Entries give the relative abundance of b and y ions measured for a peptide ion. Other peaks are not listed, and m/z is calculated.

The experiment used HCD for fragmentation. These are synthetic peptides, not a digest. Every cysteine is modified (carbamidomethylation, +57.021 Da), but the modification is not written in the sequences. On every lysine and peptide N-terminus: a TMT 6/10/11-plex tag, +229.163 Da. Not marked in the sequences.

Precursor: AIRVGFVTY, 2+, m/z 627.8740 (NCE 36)
182.081; 0.59 y1+,
283.129; 1.00 y2+,
301.207; 0.28 b1+,
335.234; 0.04 b4++,
363.745; 0.15 b5++,
382.197; 0.02 y3+,
414.291; 0.17 b2+,
437.279; 0.61 b6++,
486.813; 0.54 b7++,
537.337; 0.78 b8++,
570.393; 0.09 b3+,
726.482; 0.07 b5+,
841.457; 0.15 y7+,
873.551; 0.37 b6+,
954.541; 0.26 y8+,
972.619; 0.28 b7+,
1073.667; 0.09 b8+

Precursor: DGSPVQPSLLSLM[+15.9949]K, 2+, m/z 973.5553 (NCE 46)
345.197; 0.61 b1+,
376.276; 0.35 y1+,
402.219; 0.46 b2+,
489.251; 1.00 b3+,
523.311; 0.03 y2+,
586.303; 0.14 b4+,
685.372; 0.38 b5+,
813.430; 0.29 b6+,
997.515; 0.04 b8+,
1110.599; 0.02 b9+

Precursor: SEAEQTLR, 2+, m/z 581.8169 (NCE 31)
175.119; 0.90 y1+,
317.202; 0.26 b1+,
446.245; 0.35 b2+,
517.309; 0.69 y4+,
646.325; 0.85 b4+,
717.389; 0.40 y6+,
774.383; 0.59 b5+,
846.432; 0.27 y7+,
875.431; 1.00 b6+,
988.515; 0.50 b7+

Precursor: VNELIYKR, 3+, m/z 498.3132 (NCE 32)
175.119; 0.41 y1+,
329.239; 0.11 b1+,
348.224; 0.08 y3++,
404.766; 0.06 y4++,
443.282; 0.15 b2+,
461.308; 0.76 y5++,
525.829; 0.05 y6++,
532.377; 0.02 y2+,
572.324; 1.00 b3+,
582.851; 0.34 y7++,
659.910; 0.84 b7++,
685.408; 0.69 b4+,
695.440; 0.08 y3+,
798.492; 0.26 b5+,
808.524; 0.06 y4+,
921.608; 0.04 y5+,
961.556; 0.05 b6+,
1164.694; 0.05 y7+

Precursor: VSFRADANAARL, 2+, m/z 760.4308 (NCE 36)
288.203; 0.04 y2+,
329.239; 0.31 b1+,
359.240; 0.04 y3+,
416.271; 0.12 b2+,
430.277; 0.06 y4+,
453.256; 0.26 b6++,
544.320; 0.04 y5+,
545.796; 0.09 b8++,
552.799; 0.05 y10++,
563.339; 0.07 b3+,
581.314; 0.16 b9++,
596.315; 0.10 y11++,
615.357; 1.00 y6+,
616.833; 0.24 b10++,
694.883; 0.73 b11++,
719.440; 0.08 b4+,
790.477; 0.06 b5+,
801.421; 0.15 y8+,
905.504; 0.77 b6+,
1232.658; 0.15 b10+

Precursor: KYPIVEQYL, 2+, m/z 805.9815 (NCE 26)
132.102; 0.03 y1+,
295.165; 0.11 y2+,
423.224; 0.03 y3+,
480.818; 0.22 b4++,
530.352; 0.24 b5++,
587.428; 0.09 b1+,
594.873; 0.36 b6++,
658.903; 1.00 b7++,
740.434; 0.42 b8++,
750.491; 0.10 b2+,
861.472; 0.02 y7+,
960.628; 0.05 b4+,
1024.535; 0.01 y8+,
1059.697; 0.06 b5+,
1188.739; 0.06 b6+,
1316.798; 0.03 b7+

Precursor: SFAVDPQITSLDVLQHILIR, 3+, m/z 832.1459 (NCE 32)
175.119; 0.09 y1+,
288.203; 0.05 y2+,
317.202; 0.01 b1+,
326.219; 0.02 y5++,
401.287; 0.09 y3+,
446.790; 0.02 y7++,
464.271; 0.03 b2+,
496.324; 0.05 y8++,
514.371; 0.06 y4+,
535.308; 0.10 b3+,
553.838; 0.03 y9++,
610.380; 0.02 y10++,
634.376; 0.23 b4+,
651.430; 0.16 y5+,
653.896; 0.04 y11++,
704.420; 0.06 y12++,
749.403; 1.00 b5+,
760.962; 0.03 y13++,
779.489; 0.19 y6+,
846.456; 0.05 b6+,
873.517; 0.10 y15++,
892.573; 0.21 y7+,
974.514; 0.42 b7+,
991.033; 0.03 b16++,
991.641; 0.11 y8+,
1047.575; 0.02 b17++,
1087.599; 0.12 b8+,
1089.618; 0.02 y19++,
1104.117; 0.02 b18++,
1106.668; 0.31 y9+,
1160.659; 0.02 b19++,
1188.646; 0.03 b9+,
1219.752; 0.12 y10+,
1275.678; 0.01 b10+,
1306.784; 0.20 y11+,
1407.832; 0.25 y12+,
1503.789; 0.03 b12+,
1520.916; 0.06 y13+

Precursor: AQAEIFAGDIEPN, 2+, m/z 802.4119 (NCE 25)
133.061; 0.07 y1+,
230.114; 1.00 y2+,
359.156; 0.05 y3+,
629.346; 0.03 b4+,
742.430; 0.13 b5+,
889.498; 0.09 b6+,
960.535; 0.05 b7+,
1017.557; 0.03 b8+,
1132.584; 0.12 b9+,
1245.668; 0.08 b10+,
1374.710; 0.32 b11+

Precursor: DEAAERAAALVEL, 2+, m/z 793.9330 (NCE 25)
261.145; 0.03 y2+,
345.197; 0.14 b1+,
360.213; 0.04 y3+,
451.232; 0.03 b6++,
474.240; 0.08 b2+,
486.751; 0.02 b7++,
522.270; 0.04 b8++,
545.277; 0.03 b3+,
557.788; 0.07 b9++,
614.330; 0.23 b10++,
616.314; 0.02 b4+,
663.864; 0.66 b11++,
728.386; 1.00 b12++,
745.357; 0.07 b5+,
842.509; 0.07 y8+,
901.458; 0.02 b6+,
1113.626; 0.04 y11+,
1227.653; 0.03 b10+,
1242.669; 0.07 y12+,
1326.721; 0.05 b11+

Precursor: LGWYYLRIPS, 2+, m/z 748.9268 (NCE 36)
203.103; 0.15 y2+,
316.187; 0.01 y3+,
343.254; 0.13 b1+,
400.276; 0.07 b2+,
472.288; 0.02 y4+,
585.372; 0.02 y5+,
586.355; 0.08 b3+,
591.337; 0.36 b7++,
647.879; 0.04 b8++,
696.406; 0.02 b9++,
749.418; 1.00 b4+,
911.499; 0.04 y7+,
912.482; 0.10 b5+,
1025.566; 0.04 b6+,
1097.578; 0.02 y8+,
1154.599; 0.11 y9+

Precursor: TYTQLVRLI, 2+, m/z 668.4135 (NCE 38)
132.102; 0.04 y1+,
245.186; 0.17 y2+,
331.218; 0.42 b1+,
401.287; 0.15 y3+,
494.281; 0.21 b2+,
500.355; 0.10 y4+,
546.324; 1.00 b7++,
595.329; 0.23 b3+,
602.866; 0.17 b8++,
613.440; 0.08 y5+,
723.387; 0.73 b4+,
741.498; 0.10 y6+,
836.472; 0.52 b5+,
842.546; 0.17 y7+,
935.540; 0.17 b6+,
1005.609; 0.27 y8+